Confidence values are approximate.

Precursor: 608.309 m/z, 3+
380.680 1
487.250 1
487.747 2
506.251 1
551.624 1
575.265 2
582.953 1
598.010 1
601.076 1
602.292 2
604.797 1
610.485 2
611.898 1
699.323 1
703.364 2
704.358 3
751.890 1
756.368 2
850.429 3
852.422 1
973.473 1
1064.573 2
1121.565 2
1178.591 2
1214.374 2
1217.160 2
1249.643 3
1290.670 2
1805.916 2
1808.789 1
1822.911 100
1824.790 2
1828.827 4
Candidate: SVHHNPSK(+86.04)FGIQEEK
Est. probability: 40%
Precursor neutral mass: 1821.905 Da
Annotated peaks:
380.680 1 n/a
487.250 1 b8^2
487.747 2 n/a
506.251 1 n/a
551.624 1 n/a
575.265 2 b5
582.953 1 n/a
598.010 1 n/a
601.076 1 n/a
602.292 2 p-H2O^3
604.797 1 n/a
610.485 2 n/a
611.898 1 n/a
699.323 1 n/a
703.364 2 y6
704.358 3 n/a
751.890 1 n/a
756.368 2 n/a
850.429 3 y7
852.422 1 n/a
973.473 1 b8
1064.573 2 y8
1121.565 2 n/a
1178.591 2 n/a
1214.374 2 n/a
1217.160 2 n/a
1249.643 3 n/a
1290.670 2 b11
1805.916 2 n/a
1808.789 1 n/a
1822.911 100 p
1824.790 2 n/a
1828.827 4 n/a

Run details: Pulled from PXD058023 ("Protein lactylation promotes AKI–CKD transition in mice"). The sample was obtained from Mus musculus. Digested with trypsin. Instrument = timsTOF Pro. Charge deconvolution was applied to those fragments whose charge was readable.